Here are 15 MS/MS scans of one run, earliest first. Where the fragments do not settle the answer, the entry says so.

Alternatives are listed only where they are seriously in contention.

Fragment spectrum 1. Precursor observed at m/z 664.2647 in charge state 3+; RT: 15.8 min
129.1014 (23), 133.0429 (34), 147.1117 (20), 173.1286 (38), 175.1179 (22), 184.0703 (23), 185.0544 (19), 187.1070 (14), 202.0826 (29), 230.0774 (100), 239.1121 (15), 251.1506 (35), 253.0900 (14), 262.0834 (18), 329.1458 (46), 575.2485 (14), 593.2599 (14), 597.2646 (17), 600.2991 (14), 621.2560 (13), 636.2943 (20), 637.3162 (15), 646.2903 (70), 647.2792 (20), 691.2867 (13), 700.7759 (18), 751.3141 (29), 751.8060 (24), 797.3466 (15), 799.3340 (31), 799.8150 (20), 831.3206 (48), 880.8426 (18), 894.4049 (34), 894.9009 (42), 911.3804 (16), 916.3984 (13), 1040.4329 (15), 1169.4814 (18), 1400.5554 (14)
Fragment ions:
y1 +K	147.1117
y6	797.3466
y8 +EN	1040.4329
y9 +E	1169.4814
y11 +C(cam)A	1400.5554
y11^2	700.7759
y12^2 +T	751.3141
y13^2 +C(cam)	831.3206
y14^2 +V	880.8426
b2 +ND	230.0774
b3 +V	329.1458
y1-H2O	129.1014
a2	202.0826
Imm-C(cam)	133.0429
Best match: NDVC(cam)TC(cam)AEENC(cam)SM(ox)QKK via the M+1 peak (probable)
Formula: C74H124N24O32S4; Share of listed intensity explained: 42%; Protein: Complement component c3-1 (C3, F8R8R0); Residues: 1492-1507; Measured neutral mass: 1989.772 Da (M+1 peak)

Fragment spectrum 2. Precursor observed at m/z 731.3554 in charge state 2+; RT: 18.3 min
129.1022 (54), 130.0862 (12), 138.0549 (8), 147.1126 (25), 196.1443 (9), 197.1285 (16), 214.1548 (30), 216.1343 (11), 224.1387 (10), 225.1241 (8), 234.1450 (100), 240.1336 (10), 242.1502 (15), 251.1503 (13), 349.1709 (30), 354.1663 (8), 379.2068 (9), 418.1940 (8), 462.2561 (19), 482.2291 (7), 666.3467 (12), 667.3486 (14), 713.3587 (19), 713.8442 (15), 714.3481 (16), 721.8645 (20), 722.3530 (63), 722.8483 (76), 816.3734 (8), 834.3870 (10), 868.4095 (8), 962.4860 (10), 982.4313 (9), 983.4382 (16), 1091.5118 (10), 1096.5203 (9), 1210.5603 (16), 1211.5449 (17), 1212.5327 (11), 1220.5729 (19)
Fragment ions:
y1 +K	147.1126
y2 +S	234.1450
y3 +N(deam)	349.1709
y4 +L	462.2561
y7 +QED	834.3870
y8 +K	962.4860
y9 +E	1091.5118
y10 +E	1220.5729
b2 +QL	242.1502
y1-H2O	129.1022
y1-NH3	130.0862
y2-H2O	216.1343
y7-H2O	816.3734
b2-H2O	224.1387
b2-NH3	225.1241
b3-NH3	354.1663
b4-H2O	482.2291
b7-NH3	868.4095
b8-H2O	982.4313
b8-NH3	983.4382
b9-NH3	1096.5203
b10-H2O	1210.5603
b10-NH3	1211.5449
a2	214.1548
parent-H2O^2	722.3530
parent-NH3^2	722.8483
Best match: QLEEKQEDLN(deam)SK (secure)
Formula: C60H100N16O26; Share of listed intensity explained: 77%; Protein: B30.2/SPRY domain-containing protein (si:ch211-14a17.10, A0A8P4GA14); Residues: 509-520; Measured neutral mass: 1460.696 Da

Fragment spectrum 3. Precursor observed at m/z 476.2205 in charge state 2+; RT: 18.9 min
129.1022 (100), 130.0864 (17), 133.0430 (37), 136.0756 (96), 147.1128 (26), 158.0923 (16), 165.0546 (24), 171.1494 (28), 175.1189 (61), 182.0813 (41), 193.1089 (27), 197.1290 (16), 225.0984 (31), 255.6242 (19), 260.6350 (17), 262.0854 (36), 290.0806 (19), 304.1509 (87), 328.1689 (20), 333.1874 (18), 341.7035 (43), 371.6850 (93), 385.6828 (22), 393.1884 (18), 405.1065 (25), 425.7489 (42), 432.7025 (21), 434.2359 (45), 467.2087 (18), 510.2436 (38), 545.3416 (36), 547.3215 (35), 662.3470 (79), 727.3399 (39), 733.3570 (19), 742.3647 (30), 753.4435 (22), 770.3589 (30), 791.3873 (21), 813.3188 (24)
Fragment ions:
y1 +Y	182.0813
y5	727.3399
y6^2 +H	432.7025
b2 +SH	225.0984
b4 +RE	510.2436
b4^2	255.6242
b5^2 +P	304.1509
b6 +Y	770.3589
b6^2	385.6828
a6	742.3647
Imm-Y	136.0756
Best match: SHREPYY (secure)
Formula: C43H58N12O13; Share of listed intensity explained: 32%; Measured neutral mass: 950.426 Da; Peptide ends: one end was not made by the enzyme

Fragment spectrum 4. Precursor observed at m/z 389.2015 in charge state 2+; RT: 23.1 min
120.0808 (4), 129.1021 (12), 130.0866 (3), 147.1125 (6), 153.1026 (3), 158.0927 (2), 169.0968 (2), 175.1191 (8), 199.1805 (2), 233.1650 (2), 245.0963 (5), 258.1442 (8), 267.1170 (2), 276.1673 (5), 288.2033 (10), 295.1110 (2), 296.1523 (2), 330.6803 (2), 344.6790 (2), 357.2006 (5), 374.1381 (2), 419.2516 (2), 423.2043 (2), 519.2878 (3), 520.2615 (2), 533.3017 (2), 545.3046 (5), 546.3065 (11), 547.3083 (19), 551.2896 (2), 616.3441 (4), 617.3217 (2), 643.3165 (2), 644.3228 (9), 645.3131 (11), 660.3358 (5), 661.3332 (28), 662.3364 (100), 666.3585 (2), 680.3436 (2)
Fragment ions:
y3 +PAA	258.1442
y5 +FK	533.3017
y6 +M(ox)	680.3436
b2 +PM(ox)	245.0963
b4 +FK	520.2615
b5 +P	617.3217
b6^2 +A	344.6790
y6-CH4SO	616.3441
parent-CH4SO^2	357.2006
Imm-F	120.0808
Best match: PM(ox)FKPAA (favoured)
Measured neutral mass: 776.388 Da

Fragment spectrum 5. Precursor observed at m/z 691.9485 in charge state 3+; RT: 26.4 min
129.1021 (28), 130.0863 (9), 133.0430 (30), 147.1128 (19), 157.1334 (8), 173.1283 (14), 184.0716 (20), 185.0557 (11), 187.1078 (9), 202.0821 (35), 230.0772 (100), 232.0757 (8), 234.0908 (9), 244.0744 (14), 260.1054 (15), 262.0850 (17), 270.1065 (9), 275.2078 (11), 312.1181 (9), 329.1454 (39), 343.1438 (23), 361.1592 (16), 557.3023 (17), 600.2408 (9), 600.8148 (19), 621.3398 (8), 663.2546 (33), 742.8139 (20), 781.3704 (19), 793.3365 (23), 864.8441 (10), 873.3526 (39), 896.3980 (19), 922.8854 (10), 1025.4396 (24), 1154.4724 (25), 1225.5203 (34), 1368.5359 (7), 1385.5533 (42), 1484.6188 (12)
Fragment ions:
y1 +K	147.1128
y2 +K	275.2078
y5 +SMQ	621.3398
y6 +C(cam)	781.3704
y7 +N(deam)	896.3980
y8 +E	1025.4396
y9 +E	1154.4724
y10 +A	1225.5203
y11 +C(cam)	1385.5533
y12 +V	1484.6188
y12^2	742.8139
y13^2 +T	793.3365
y14^2 +C(cam)	873.3526
y15^2 +V	922.8854
b2 +ND	230.0772
b3 +V	329.1454
y1-H2O	129.1021
y1-NH3	130.0863
y11-NH3	1368.5359
y14-NH3^2	864.8441
b3-NH3	312.1181
a2	202.0821
internal-C(cam)A	232.0757
internal-C(cam)T-CO	234.0908
internal-C(cam)T-H2O	244.0744
internal-VC(cam)	260.1054
internal-C(cam)T	262.0850
Imm-C(cam)	133.0430
Best match: NDVC(cam)TVC(cam)AEEN(deam)C(cam)SMQKK (secure)
Formula: C79H132N24O33S4; Share of listed intensity explained: 77%; Protein: NTR domain-containing protein (A0A8C4F0G1); Residues: 306-322; Measured neutral mass: 2072.824 Da

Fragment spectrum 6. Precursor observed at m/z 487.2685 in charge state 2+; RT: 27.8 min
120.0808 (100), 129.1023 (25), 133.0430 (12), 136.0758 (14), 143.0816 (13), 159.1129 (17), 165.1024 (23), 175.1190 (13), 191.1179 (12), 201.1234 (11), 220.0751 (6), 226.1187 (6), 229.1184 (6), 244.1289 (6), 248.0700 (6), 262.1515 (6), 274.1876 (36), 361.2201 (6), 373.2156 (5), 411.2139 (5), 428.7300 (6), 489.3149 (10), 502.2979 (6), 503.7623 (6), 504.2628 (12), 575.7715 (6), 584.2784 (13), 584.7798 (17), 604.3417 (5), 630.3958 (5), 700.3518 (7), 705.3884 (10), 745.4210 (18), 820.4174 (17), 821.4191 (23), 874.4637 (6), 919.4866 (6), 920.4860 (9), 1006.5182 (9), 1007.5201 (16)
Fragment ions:
y1 +R	175.1190
y2 +V	274.1876
y4 +ID	502.2979
y5 +K	630.3958
y6 +D	745.4210
y6^2	373.2156
y7 +E	874.4637
b2 +VE	229.1184
b6	700.3518
y7-H2O^2	428.7300
a2	201.1234
Best match: VEDKIDVR (secure)
Formula: C41H72N12O15; Share of listed intensity explained: 22%; Protein: Catechol-O-methyltransferase domain containing 1 (comtd1, A0A8C4GUG2); Residues: 135-142; Measured neutral mass: 972.522 Da; Peptide ends: one end was not made by the enzyme

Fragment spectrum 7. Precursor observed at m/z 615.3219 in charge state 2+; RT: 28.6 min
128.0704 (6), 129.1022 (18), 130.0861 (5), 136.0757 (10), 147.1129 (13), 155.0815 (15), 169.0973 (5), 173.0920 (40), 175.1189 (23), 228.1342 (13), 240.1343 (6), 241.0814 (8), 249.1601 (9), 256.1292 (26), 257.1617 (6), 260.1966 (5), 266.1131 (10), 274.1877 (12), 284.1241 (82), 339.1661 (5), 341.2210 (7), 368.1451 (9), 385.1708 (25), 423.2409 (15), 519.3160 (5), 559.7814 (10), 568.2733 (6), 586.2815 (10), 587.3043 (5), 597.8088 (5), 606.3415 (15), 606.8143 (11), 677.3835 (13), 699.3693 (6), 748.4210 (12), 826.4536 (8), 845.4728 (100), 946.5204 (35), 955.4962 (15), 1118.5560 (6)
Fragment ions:
y1 +K	147.1129
y2 +I	260.1966
y5 +STA	519.3160
y6 +S	606.3415
y7 +A	677.3835
y8 +A	748.4210
y9 +P	845.4728
y9^2	423.2409
y10 +T	946.5204
b2 +(+26)-EQ	284.1241
b3 +T	385.1708
y1-H2O	129.1022
y1-NH3	130.0861
b2-H2O	266.1131
b3-NH3	368.1451
a1	128.0704
a2	256.1292
parent-NH3^2	606.8143
internal-TA-H2O	155.0815
internal-PA	169.0973
internal-TA	173.0920
internal-PAA	240.1343
Best match: (+26)-EQTPAASSTAIK (probable)
Share of listed intensity explained: 74%; Measured neutral mass: 1228.629 Da

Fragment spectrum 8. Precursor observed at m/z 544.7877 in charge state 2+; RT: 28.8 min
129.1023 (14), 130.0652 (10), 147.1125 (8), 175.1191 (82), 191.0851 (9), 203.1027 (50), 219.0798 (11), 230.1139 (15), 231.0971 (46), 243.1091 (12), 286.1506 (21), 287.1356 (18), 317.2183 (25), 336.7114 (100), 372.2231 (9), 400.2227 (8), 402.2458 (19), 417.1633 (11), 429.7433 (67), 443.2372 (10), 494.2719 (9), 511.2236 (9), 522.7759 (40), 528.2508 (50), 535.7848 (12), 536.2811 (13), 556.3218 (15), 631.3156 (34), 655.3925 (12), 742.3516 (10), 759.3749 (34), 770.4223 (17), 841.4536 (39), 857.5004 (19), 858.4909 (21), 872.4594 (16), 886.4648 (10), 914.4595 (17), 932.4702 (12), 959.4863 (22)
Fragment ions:
y1 +R	175.1191
y5^2	336.7114
y7 +AD	858.4909
y7^2	429.7433
y8^2 +E	494.2719
b2 +TE	231.0971
b4 +AD	417.1633
b8	914.4595
y2-H2O	286.1506
y2-NH3	287.1356
y3-NH3	443.2372
y4-NH3	556.3218
y5-NH3	655.3925
y6-NH3	770.4223
y7-NH3	841.4536
a2	203.1027
a8	886.4648
parent-H2O^2	535.7848
parent-NH3^2	536.2811
Best match: TEADVLRER (secure)
Formula: C44H77N15O17; Share of listed intensity explained: 60%; Measured neutral mass: 1087.561 Da; Peptide ends: one end was not made by the enzyme

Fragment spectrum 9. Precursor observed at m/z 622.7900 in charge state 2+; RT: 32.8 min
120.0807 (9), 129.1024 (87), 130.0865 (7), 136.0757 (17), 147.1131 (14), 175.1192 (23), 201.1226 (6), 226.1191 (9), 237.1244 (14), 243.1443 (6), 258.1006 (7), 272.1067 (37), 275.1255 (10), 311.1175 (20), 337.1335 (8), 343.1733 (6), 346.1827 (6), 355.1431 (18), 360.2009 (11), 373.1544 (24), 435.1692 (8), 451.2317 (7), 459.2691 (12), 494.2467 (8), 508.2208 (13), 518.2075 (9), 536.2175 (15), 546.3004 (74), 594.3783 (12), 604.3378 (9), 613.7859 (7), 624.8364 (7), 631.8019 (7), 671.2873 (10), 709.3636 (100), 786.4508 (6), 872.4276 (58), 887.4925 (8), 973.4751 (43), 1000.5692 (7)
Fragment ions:
y1 +R	175.1192
y3 +NA	360.2009
y4 +V	459.2691
y5 +S	546.3004
y6 +Y	709.3636
y7 +Y	872.4276
y8 +T	973.4751
b2 +C(pyrocam)K	272.1067
b3 +T	373.1544
b4 +Y	536.2175
y3-NH3	343.1733
y6-H2O^2	346.1827
b3-H2O	355.1431
b4-H2O	518.2075
a4	508.2208
parent-H2O^2	613.7859
Imm-Y	136.0757
Best match: C(pyrocam)KTYYSVNAR (favoured)
Measured neutral mass: 1243.565 Da

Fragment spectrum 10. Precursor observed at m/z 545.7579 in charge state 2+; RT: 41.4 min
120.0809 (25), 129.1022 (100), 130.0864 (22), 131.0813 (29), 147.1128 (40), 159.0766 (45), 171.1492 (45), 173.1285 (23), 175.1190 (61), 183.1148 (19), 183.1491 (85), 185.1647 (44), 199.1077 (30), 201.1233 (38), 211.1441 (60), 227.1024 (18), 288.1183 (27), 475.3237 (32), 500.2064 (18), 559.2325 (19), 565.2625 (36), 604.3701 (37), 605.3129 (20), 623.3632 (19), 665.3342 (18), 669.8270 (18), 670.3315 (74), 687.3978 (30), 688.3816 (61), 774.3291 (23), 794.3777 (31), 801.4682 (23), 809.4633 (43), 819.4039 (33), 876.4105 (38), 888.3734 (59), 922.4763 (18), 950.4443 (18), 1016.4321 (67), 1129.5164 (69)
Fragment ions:
y1 +K	147.1128
y4 +SLK	475.3237
y5 +E	604.3701
y1-H2O	129.1022
y1-NH3	130.0864
Best match: C(pyrocam)DDLESLKK (outside chance)
Measured neutral mass: 1089.501 Da

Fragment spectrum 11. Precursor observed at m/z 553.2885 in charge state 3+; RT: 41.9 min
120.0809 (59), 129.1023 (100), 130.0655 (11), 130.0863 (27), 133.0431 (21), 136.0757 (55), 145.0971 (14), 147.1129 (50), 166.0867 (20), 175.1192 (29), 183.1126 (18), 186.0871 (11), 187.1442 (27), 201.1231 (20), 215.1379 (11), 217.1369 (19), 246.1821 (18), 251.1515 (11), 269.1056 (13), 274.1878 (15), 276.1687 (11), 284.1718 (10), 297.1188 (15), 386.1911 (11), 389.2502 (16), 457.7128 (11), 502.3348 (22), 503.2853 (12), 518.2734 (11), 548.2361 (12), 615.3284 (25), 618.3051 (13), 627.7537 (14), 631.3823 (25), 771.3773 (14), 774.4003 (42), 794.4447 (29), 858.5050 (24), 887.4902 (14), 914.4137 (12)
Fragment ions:
y1 +K	147.1129
y2 +V	246.1821
y5 +GAE	503.2853
y6 +D	618.3051
y8 +GV	774.4003
y9 +I	887.4902
b6	771.3773
b6^2	386.1911
y1-H2O	129.1023
y1-NH3	130.0863
Imm-Y	136.0757
Best match: NN(deam)KYIHIGVDGAEVK (uncertain); alternatively N(deam)NKYIHIGVDGAEVK (uncertain)
The site of the modification is ambiguous.
Protein: Complement C3 (LOC127354389, A0A8C4HN87); Residues: 450-464; Measured neutral mass: 1656.844 Da

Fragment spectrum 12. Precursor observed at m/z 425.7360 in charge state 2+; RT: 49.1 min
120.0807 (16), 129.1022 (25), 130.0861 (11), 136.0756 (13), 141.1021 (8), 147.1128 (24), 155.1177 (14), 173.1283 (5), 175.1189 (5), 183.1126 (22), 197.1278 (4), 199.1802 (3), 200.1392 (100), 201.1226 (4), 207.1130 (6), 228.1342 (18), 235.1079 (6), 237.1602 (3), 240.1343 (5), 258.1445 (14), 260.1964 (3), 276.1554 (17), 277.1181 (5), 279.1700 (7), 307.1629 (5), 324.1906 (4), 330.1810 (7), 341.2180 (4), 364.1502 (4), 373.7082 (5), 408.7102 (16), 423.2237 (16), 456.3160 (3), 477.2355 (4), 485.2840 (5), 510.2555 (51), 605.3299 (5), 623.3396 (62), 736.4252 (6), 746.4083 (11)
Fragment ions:
y1 +K	147.1128
y2 +E	276.1554
y3 +F	423.2237
y4 +S	510.2555
y5 +L	623.3396
y6 +L	736.4252
b2 +NL	228.1342
b3 +L	341.2180
y1-H2O	129.1022
y1-NH3	130.0861
y2-H2O	258.1445
y5-H2O	605.3299
b3-NH3	324.1906
a2	200.1392
internal-LS-CO	173.1283
internal-LS-H2O	183.1126
internal-LS	201.1226
internal-SF-CO	207.1130
internal-SF	235.1079
internal-FE	277.1181
internal-SFE	364.1502
internal-LSFE	477.2355
Imm-F	120.0807
Best match: NLLSFEK (secure)
Formula: C39H63N9O12; Share of listed intensity explained: 79%; Measured neutral mass: 849.457 Da

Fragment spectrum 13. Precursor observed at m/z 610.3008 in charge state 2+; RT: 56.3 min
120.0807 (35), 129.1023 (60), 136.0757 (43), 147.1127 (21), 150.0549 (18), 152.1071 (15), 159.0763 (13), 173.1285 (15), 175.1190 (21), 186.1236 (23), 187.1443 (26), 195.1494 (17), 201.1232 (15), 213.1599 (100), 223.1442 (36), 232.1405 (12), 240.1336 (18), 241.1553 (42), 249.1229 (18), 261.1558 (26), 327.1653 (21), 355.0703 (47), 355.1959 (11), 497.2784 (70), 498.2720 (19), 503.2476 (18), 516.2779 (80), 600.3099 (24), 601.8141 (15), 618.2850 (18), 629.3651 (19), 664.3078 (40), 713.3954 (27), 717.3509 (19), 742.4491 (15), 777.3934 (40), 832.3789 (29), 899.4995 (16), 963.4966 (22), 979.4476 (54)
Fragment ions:
y1 +K	147.1127
y2 +N	261.1558
y5 +NQD	618.2850
y6 +V	717.3509
y7 +D	832.3789
y8 +F	979.4476
b2 +(+26)-LT	241.1553
b4 +FD	503.2476
y1-H2O	129.1023
b2-H2O	223.1442
a2	213.1599
Imm-F	120.0807
Best match: (+26)-LTFDVNQDNK (probable)
Share of listed intensity explained: 39%; Protein: Alpha-2-macroglobulin (LOC127362165, A0A8P4G730); Residues: 1278-1287; Measured neutral mass: 1218.587 Da

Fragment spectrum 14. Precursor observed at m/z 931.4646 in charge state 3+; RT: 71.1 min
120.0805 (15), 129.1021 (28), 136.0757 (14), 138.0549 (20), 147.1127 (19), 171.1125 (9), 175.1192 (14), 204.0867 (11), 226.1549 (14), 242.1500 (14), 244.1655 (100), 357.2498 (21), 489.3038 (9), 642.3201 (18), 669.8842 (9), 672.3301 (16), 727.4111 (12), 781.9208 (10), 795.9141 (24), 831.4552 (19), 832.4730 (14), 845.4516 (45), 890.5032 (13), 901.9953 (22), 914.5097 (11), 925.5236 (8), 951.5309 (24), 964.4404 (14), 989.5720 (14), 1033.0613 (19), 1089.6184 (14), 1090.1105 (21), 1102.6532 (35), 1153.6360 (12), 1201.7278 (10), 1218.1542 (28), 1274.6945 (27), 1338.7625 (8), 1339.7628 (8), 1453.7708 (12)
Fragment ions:
y1 +K	147.1127
y4 +LQT	489.3038
y7 +Q(deam)TL	832.4730
b5	642.3201
y1-H2O	129.1021
y15-H2O^2	795.9141
b8-H2O	964.4404
Best match: ERVEQPDQTTSTSDATTLQ(deam)TLLQTK (uncertain)
Measured neutral mass: 2791.372 Da

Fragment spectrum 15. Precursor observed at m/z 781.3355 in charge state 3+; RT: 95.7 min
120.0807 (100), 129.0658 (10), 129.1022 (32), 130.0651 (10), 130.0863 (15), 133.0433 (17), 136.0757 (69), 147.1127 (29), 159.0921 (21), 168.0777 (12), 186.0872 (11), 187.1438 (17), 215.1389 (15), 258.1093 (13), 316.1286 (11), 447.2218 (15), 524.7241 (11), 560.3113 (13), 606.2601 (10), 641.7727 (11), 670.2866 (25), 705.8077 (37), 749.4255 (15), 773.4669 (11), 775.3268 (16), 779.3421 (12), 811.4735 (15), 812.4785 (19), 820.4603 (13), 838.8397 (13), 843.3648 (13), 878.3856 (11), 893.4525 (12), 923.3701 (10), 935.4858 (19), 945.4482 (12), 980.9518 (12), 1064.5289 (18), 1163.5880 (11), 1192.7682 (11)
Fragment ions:
y1 +K	147.1127
y4 +GNE	447.2218
y7 +FWL	893.4525
y14^2	838.8397
b2 +QG	186.0872
y1-H2O	129.1022
y1-NH3	130.0863
b2-H2O	168.0777
b3-NH3	316.1286
parent-H2O^3	775.3268
Imm-F	120.0807
Imm-Y	136.0757
Imm-W	159.0921
Best match: QGFGYLSPDDTTEFWLGNEK + a calcium ion in place of two protons (+37.947 Da) (site open) (uncertain)
Measured neutral mass: 2340.985 Da

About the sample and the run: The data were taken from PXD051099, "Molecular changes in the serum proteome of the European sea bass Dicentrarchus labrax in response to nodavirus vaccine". Origin (species): Dicentrarchus labrax. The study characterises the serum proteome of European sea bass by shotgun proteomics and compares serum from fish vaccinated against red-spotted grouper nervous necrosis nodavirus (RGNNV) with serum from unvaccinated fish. Recorded for this sample: material: blood serum. Digestion protease: trypsin. These spectra were measured on Orbitrap Exploris 480.